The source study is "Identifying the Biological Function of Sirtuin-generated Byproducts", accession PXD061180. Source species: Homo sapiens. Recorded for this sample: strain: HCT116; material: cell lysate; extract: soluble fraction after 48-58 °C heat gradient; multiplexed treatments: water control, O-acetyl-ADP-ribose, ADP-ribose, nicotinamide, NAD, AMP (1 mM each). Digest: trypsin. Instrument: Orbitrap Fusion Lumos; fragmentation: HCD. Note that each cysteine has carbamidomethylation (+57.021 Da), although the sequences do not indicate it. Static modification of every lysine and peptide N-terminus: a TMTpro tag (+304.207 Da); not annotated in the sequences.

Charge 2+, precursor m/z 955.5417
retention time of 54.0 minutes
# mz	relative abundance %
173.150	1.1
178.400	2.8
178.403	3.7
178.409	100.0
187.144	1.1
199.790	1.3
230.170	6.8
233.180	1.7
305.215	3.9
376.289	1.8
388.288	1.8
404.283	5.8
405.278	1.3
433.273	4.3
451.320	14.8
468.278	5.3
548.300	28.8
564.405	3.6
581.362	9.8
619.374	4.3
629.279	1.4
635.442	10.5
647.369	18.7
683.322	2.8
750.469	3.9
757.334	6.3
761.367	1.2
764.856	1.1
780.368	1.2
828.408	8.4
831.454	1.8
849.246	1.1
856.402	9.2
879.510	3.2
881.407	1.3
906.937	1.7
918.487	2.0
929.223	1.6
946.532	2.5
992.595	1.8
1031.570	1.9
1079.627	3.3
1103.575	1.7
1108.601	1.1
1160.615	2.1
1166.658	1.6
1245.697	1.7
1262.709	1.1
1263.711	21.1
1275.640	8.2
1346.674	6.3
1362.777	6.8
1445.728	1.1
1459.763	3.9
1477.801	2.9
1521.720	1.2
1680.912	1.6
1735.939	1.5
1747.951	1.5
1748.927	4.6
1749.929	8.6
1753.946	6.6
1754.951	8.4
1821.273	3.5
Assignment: QDVPSSLEDALK
ID confidence: very strong
Alternative assignments: n/a
Elemental formula: C71[13C]14H142N16[15N]4O28
Precursor error: +1.8 ppm
Intensity explained: 43%
Bond coverage: 11 of 11
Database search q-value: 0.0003
Protein match: Kinetochore-associated protein 1 (KNTC1, P50748)
Neutral mass: 1909.069 Da
Order not shown by the fragments: none
Marked peaks:
y1 451.32
y2 564.41
y3 635.44
y4 750.47
y5 879.51
y6 992.60
y7 1079.63
y8 1166.66
y9 1263.71
y10 1362.78
y11 1477.80
b1 433.27
b2 548.30
b3 647.37
b5 831.45
b6 918.49
b7 1031.57
b8 1160.62
b9 1275.64
b10 1346.67
b11 1459.76
y9-H2O 1245.70
a1 405.28
a3 619.37
precursor-H2O++ 946.53
PSSLED internal 629.28
whole tag 305.22